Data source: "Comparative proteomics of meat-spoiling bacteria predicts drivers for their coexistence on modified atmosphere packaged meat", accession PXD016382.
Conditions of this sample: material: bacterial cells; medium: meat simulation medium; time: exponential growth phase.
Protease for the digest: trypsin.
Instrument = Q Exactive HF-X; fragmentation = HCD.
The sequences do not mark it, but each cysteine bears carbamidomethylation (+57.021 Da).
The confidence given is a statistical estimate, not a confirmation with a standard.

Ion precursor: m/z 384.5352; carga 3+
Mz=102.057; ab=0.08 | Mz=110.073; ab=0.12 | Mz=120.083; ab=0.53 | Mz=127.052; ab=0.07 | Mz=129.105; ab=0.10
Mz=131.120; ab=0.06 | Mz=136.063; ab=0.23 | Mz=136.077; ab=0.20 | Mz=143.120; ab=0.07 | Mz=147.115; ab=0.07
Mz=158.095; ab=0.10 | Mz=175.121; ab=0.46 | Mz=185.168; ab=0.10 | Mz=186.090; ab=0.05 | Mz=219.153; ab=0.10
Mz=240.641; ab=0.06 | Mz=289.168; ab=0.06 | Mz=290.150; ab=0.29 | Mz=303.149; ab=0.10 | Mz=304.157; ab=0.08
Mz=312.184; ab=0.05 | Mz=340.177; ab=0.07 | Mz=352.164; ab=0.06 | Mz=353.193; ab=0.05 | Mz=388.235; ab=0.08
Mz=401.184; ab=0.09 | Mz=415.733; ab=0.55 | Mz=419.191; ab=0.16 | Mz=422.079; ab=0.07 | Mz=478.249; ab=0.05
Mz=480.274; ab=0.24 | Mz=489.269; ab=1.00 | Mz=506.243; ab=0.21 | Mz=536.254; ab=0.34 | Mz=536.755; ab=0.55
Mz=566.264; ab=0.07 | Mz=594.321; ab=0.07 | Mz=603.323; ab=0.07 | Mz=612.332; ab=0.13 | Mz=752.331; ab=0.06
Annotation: 110.073 is imm H, 158.095 is y(1)-17, 175.121 is y(1), 240.641 is y(4)^2, 312.184 is y(2), 480.274 is y(4), 594.321 is y(5)
Best match: IQANMNPAHR
Probability: 90%
Modified residues: none; Molecular formula: C47H78N18O14S; Calculated monoisotopic mass: 1150.5666 Da; Explained intensity: 16%; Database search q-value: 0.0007; From protein: Peptide chain release factor 3 (prfC, A0AAW8RD21); Location: 303-312; Taxon: Carnobacterium divergens; Observed mass: 1150.584 Da; Residues the ladder does not order: I1-M5, P7-A8